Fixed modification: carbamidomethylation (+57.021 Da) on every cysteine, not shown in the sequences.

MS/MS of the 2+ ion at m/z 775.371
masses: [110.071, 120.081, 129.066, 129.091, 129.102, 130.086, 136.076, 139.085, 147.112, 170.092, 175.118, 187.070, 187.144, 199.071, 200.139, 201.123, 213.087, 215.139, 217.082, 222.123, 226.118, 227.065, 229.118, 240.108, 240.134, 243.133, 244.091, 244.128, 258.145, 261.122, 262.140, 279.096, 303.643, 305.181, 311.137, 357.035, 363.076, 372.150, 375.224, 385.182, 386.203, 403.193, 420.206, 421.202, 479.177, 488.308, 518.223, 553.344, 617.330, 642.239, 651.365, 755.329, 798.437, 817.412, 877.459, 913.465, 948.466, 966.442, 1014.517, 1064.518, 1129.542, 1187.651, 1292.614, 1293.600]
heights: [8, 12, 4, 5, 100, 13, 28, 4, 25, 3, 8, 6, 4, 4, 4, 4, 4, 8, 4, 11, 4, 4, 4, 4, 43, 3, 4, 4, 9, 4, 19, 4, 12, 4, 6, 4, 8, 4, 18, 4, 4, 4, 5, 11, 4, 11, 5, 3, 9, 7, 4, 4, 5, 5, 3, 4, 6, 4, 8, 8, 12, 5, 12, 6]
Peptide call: EKYDTDFYILDK (prob. 99%)
Modifications: none
Formula: C72H104N14O24
Theoretical neutral mass: 1548.7348 Da
Matched intensity: 66%
Backbone bonds with an ion: 10 of 11
Organism: Homo sapiens
Order taken from the database: E1-K2
Assignments: 129.102 is y1-18 | 240.134 is b2-18 | 136.076 is immonium Y | 147.112 is y1 | 262.140 is y2 | 375.224 is y3 | 130.086 is y1-17 | 1129.542 is y9 | 1292.614 is y10 | 120.081 is immonium F | 488.308 is y4 | 421.202 is b3 | 258.145 is b2 | 1014.517 is y8 | 311.137 is int(FY) | 518.223 is b4-18 | 798.437 is y6 | 479.177 is int(DTDF) | 403.193 is b3-18 | 651.365 is y5 | 199.071 is int(DT-18) | 913.465 is y7 | 244.128 is y2-18 | 229.118 is int(LD) | 279.096 is int(YD) | 201.123 is int(LD-28) | 217.082 is int(DT)

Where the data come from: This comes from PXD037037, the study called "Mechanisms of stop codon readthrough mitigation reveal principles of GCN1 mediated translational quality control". The study covers Caenorhabditis elegans and Homo sapiens. The proteins were cleaved with trypsin. The instrument was Q Exactive HF, and the fragmentation method was HCD.